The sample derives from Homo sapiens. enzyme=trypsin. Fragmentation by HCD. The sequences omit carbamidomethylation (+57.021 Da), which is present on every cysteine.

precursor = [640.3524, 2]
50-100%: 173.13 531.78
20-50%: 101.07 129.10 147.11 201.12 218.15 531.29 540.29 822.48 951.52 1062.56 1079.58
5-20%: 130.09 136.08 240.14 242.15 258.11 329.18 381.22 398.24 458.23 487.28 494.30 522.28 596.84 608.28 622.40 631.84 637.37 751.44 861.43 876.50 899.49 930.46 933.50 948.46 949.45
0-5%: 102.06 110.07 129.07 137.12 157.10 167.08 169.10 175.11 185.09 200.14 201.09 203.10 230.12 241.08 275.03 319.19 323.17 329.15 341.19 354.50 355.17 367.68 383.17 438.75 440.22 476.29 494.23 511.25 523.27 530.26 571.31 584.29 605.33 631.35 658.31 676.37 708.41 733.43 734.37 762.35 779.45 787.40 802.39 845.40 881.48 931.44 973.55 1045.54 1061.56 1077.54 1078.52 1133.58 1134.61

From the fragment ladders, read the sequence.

The precursor has m/z 640.3524 and charge 2+, which gives a neutral mass of 1278.690 Da.

y ladder as read from the C-terminus, with water plus a proton (19.018) as the base:
y1 147.11: +128.09 = K
y2 218.15: +71.04 = A
y3 381.22: +163.07 = Y
y4 494.30: +113.08 = L/I
y5 622.40: +128.10 = K
y6 751.44: +129.04 = E
y7 822.48: +71.04 = A
y8 951.52: +129.04 = E
y9 1079.58: +128.06 = Q
Beyond the last y ion, up to the whole peptide (MH+): 200.12 = possibly L/I + S, or T + V

b series, N-terminal residue first, counted from a proton (1.007):
b2 201.12: +200.11 = possibly L/I + S, or T + V
b3 329.18: +128.06 = Q
b4 458.23: +129.05 = E
b6 658.31: +200.08 = possibly A + E
b8 899.49: +241.18 = possibly K + L/I
b9 1062.56: +163.07 = Y
b10 1133.58: +71.02 = A
From: last b ion; to: whole peptide (MH+ - H2O); difference: 128.11 = K

Sequence with mass gaps: <gap 200.11>QEAEKLYAK. Read L as L or I.

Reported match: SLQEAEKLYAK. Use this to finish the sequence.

200.11 Da is SL, whose residues add up to 200.116.
Its calculated mass is 1278.682 Da, and the precursor gives 1278.690.

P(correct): 99%
Assigned peaks:
101.07: immonium Q
102.06: immonium E
129.10: y1-H2O+
130.09: y1-NH3+
136.08: immonium Y
147.11: y1+
173.13: a2+
200.14: y2-H2O+
201.12: b2+
218.15: y2+
230.12: internal-QE-CO
242.15: internal-LQ
258.11: internal-QE
329.15: internal-QEA
329.18: b3+
381.22: y3+
440.22: b4-H2O+
458.23: b4+
476.29: y4-H2O+
494.30: y4+
511.25: b5-H2O+
523.27: b9-NH3++
531.29: y9-H2O++
531.78: b9++
540.29: y9++
596.84: y10++
622.40: y5+
631.35: parent-H2O++
631.84: parent-NH3++
658.31: b6+
733.43: y6-H2O+
751.44: y6+
822.48: y7+
881.48: b8-H2O+
899.49: b8+
951.52: y8+
1061.56: y9-H2O+
1062.56: b9+
1079.58: y9+
1133.58: b10+